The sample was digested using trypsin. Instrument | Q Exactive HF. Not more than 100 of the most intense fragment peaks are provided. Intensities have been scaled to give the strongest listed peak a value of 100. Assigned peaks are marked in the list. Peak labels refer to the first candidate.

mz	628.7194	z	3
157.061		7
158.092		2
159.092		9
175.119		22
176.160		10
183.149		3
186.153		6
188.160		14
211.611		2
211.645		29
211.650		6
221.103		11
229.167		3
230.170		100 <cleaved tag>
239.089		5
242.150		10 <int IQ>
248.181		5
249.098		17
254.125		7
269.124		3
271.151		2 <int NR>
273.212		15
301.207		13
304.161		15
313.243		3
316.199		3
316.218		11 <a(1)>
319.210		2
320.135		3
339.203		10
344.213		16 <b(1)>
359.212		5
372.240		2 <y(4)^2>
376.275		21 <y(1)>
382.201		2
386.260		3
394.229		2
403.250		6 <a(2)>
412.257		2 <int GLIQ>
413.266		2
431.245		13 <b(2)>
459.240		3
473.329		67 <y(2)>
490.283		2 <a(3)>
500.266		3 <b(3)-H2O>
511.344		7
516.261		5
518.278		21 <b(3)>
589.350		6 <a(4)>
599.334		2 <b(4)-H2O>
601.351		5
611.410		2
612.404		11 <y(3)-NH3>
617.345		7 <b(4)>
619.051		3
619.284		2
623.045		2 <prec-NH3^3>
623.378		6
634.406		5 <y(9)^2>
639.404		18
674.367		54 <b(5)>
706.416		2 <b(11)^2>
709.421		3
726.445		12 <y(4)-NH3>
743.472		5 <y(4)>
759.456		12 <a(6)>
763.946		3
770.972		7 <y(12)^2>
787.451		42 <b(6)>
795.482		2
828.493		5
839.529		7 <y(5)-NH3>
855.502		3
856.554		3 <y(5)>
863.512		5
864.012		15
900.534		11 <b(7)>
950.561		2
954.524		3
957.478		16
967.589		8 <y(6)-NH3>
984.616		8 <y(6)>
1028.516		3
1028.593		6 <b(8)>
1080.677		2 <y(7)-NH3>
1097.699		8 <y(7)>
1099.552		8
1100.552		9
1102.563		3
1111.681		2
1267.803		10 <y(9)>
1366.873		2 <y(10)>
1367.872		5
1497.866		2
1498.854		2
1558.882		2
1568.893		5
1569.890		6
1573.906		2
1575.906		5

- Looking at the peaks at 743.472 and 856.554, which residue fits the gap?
  The step is 113.082; leucine or isoleucine (L/I) has residue mass 113.084 and matches it.

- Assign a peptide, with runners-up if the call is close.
    (tmt)-NSSVGLIQLNRPK(tmt)	very high
Further peaks fit a co-eluting peptide: (tmt)-APIQWEER, charge 2, m/z 629.34; its peaks: 175.119 is y(1) | 304.161 is y(2) | 511.344 is b(3) | 619.284 is y(4) | 639.404 is b(4) | 954.524 is b(6) | 957.478 is y(7)